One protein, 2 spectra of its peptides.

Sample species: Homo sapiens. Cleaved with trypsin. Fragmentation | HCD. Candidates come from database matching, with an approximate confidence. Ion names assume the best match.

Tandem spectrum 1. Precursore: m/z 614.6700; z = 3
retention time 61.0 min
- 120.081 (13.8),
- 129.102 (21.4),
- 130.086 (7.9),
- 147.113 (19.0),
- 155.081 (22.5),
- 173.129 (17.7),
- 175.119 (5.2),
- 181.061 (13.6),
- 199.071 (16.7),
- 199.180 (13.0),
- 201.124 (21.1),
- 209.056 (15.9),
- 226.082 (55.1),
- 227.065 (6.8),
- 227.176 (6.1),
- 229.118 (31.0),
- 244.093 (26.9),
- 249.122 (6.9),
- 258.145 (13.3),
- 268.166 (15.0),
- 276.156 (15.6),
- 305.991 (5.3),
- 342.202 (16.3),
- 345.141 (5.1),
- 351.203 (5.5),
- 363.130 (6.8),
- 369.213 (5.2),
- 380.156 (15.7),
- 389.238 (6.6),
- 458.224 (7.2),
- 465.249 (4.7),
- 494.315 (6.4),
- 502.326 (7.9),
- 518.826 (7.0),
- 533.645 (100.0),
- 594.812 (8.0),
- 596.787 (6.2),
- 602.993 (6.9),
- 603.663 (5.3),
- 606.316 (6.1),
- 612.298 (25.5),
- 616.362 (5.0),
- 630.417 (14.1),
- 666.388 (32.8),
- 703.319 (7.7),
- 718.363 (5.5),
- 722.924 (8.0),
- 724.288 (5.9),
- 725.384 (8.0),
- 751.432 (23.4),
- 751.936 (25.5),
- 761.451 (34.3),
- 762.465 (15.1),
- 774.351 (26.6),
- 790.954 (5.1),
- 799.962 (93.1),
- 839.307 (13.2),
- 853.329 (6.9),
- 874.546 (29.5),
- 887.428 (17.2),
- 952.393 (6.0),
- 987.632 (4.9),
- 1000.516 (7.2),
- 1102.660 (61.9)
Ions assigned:
y1 +K 147.113
y2 +E 276.156
y3 +L 389.238
y4 +I 502.326
y5 +K 630.417
y6 +M 761.451
y7 +I 874.546
y8 +I 987.632
y8²⁺ 494.315
y9 +D 1102.660
y11²⁺ +TQ 666.388
y12²⁺ +L 722.924
y13²⁺ +G 751.432
y14²⁺ +P 799.962
y14³⁺ 533.645
b2 +EN 244.093
b6 612.298
y1-H2O 129.102
y1-NH3 130.086
y2-H2O 258.145
y14-H2O²⁺ 790.954
b2-H2O 226.082
b2-NH3 227.065
b4-H2O 380.156
int(PG) 155.081
int(II-CO) 199.180
int(DI-CO) 201.124
int(II) 227.176
int(DI) 229.118
int(PGL) 268.166
int(DII) 342.202
int(TQD) 345.141
int(PGLT) 369.213
int(LTQD) 458.224
y13²⁺ 13C 751.936
Candidate peptides:
* ENPGLTQDIIMKILEK [0.90]

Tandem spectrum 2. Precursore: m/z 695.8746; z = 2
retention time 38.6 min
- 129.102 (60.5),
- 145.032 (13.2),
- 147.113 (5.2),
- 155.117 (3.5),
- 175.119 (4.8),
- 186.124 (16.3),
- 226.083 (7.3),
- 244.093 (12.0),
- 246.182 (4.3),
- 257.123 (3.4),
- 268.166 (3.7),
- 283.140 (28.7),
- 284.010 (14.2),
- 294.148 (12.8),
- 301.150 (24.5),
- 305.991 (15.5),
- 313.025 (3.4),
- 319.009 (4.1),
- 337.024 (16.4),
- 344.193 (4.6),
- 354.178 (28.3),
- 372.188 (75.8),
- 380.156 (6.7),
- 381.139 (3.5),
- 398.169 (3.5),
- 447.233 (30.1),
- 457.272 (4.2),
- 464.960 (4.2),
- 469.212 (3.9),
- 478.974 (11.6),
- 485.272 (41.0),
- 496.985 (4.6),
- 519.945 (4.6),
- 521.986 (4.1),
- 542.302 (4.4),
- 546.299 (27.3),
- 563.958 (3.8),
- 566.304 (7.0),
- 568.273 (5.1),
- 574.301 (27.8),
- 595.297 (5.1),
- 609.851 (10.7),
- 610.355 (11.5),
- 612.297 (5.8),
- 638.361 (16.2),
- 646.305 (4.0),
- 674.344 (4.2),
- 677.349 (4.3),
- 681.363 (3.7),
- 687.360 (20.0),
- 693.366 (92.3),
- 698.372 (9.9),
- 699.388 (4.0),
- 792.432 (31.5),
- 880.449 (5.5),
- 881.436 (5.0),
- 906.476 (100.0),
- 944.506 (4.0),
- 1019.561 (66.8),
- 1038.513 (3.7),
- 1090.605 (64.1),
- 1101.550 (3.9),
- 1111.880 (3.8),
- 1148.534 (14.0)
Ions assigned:
y1 +R 175.119
y4 +SAN 447.233
y5 +V 546.299
y6 +F 693.366
y7 +V 792.432
y8 +N 906.476
y9 +I 1019.561
y10 +A 1090.605
y11²⁺ +K 609.851
y12²⁺ +G 638.361
b3 +DGK 301.150
b4 +A 372.188
b5 +I 485.272
b3-H2O 283.140
b4-H2O 354.178
a4 344.193
parent-NH3²⁺ 687.360
int(GK) 186.124
y11²⁺ 13C 610.355
Candidate peptides:
* DGKAINVFVSANR [0.99]

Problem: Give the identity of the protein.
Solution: Programmed cell death protein 10 (PDCD10, Q9BUL8).

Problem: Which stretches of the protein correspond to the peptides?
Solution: ENPGLTQDIIMKILEK (54-69), DGKAINVFVSANR (184-196).

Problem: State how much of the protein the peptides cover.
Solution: Coverage 14% (29/212 residues).